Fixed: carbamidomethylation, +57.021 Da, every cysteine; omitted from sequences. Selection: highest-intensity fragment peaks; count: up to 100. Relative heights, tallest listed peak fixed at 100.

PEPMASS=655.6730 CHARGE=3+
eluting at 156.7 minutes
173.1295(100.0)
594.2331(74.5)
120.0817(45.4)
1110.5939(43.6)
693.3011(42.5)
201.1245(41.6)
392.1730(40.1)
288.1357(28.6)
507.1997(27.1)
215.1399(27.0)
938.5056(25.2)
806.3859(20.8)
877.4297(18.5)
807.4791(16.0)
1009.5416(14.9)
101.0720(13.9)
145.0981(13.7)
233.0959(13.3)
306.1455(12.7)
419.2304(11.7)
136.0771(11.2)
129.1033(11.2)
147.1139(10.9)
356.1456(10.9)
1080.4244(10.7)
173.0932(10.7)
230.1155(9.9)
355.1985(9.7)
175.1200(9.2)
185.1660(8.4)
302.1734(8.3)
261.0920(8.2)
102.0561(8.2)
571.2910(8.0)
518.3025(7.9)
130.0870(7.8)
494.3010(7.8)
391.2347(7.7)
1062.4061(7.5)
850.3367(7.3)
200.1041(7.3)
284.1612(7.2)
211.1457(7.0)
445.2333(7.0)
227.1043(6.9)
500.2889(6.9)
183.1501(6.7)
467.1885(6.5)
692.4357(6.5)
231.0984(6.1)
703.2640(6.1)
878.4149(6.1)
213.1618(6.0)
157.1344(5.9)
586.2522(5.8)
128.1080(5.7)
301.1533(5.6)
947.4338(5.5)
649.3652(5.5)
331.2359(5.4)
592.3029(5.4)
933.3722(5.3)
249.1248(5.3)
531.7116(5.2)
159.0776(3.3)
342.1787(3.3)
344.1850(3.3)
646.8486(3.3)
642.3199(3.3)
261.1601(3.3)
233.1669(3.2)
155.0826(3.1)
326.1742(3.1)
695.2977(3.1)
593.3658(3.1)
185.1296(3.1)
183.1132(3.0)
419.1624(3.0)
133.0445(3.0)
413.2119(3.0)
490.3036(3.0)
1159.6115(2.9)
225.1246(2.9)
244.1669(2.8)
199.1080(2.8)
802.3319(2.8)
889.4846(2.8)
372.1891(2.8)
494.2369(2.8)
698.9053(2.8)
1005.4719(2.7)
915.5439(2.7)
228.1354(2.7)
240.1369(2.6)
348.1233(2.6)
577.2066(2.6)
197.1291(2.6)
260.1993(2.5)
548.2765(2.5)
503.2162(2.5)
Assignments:
175.1200,y1 +R
392.1730,y3 +GC
507.1997,y4 +N[Deamidated]
594.2331,y5 +S
693.3011,y6 +V
806.3859,y7 +L
877.4297,y8 +A
1005.4719,y9 +Q
159.0776,b2 +GT
306.1455,b3 +F
419.2304,b4 +L
518.3025,b5 +V
889.4846,b9
1159.6115,b12 +AQA
577.2066,y5-NH3
494.2369,y9-H2O++
288.1357,b3-H2O
500.2889,b5-H2O
391.2347,a4
490.3036,a5
301.1533,int. TQA
342.1787,int. QAAA
372.1891,int. TQAA
101.0720,imm Q
120.0817,imm F
133.0445,imm C(cam)
Proposed peptides:
1. GTFLVTQAAAQALVSN[Deamidated]GCR, 99%
Molecular formula: C83H137N25O28S
Calculated mass: 1963.9786 Da
Precursor error: +9.5 ppm
Bonds covered: 13 of 18
From protein: (3R)-3-hydroxyacyl-CoA dehydrogenase (HSD17B8, Q92506)
Residues: 130-148
Species: Homo sapiens
Neutral mass: 1963.997 Da

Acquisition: The biological material was derived from Homo sapiens. Sample details: method: Q Exactive, LC-MS/MS. Digestion enzyme: trypsin. MS2 fragmentation method: HCD.